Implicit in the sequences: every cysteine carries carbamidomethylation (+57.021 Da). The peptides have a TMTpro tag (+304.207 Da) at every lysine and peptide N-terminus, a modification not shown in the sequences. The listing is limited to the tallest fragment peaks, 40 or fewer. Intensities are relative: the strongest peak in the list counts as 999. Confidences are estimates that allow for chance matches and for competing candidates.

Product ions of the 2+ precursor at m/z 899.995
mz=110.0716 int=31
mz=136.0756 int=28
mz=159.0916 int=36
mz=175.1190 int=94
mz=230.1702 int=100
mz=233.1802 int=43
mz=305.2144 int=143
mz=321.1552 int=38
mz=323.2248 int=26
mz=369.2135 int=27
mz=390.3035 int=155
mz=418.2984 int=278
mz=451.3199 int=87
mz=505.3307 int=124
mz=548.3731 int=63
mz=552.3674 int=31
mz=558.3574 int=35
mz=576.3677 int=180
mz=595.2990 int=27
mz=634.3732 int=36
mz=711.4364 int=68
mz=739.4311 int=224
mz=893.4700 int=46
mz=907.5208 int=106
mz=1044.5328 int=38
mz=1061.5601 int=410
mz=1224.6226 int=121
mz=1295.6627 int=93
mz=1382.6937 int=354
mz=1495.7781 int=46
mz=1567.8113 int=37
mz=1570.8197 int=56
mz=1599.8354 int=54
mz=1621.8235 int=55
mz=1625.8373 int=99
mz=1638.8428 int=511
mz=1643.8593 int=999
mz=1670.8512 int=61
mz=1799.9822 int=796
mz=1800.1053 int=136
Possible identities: {"ISAYPAPTVAWYR": "very high, 99%"}
Modifications: only the fixed ones
Molecular formula: C80[13C]7H128N18[15N]2O21
Matched intensity: 28%
Bonds covered: 7 of 12
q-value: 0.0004
Protein match: Titin (TTN, A0A9F5I8Y1)
Location: 966-978
Measured neutral mass: 1797.975 Da
Order not shown by the fragments: P5-A6, P7-V9, A10-Y12
Interpreted peaks: 175.1190: y1+, 595.2990: y4+, 418.2984: b1+, 505.3307: b2+, 576.3677: b3+, 739.4311: b4+, 907.5208: b6+, 321.1552: y2-NH3+, 558.3574: b3-H2O+, 390.3035: a1+, 548.3731: a3+, 711.4364: a4+, 369.2135: internal APTV, 136.0756: immonium Y, 159.0916: immonium W, 305.2144: cleaved tag

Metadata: The sample is from Python bivittatus. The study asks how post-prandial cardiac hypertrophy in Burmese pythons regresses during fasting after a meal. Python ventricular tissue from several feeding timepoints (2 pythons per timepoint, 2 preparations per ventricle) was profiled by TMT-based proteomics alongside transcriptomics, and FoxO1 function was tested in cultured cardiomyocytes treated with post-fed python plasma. Sample details: material: heart ventricle tissue; mixed: pooled feeding timepoints (TMT multiplex). Proteins were cut into peptides with trypsin. The mass spectrometer used for acquisition was Q Exactive HF-X. Fragment m/z values are singly charged equivalents where a charge could be assigned, and as recorded otherwise.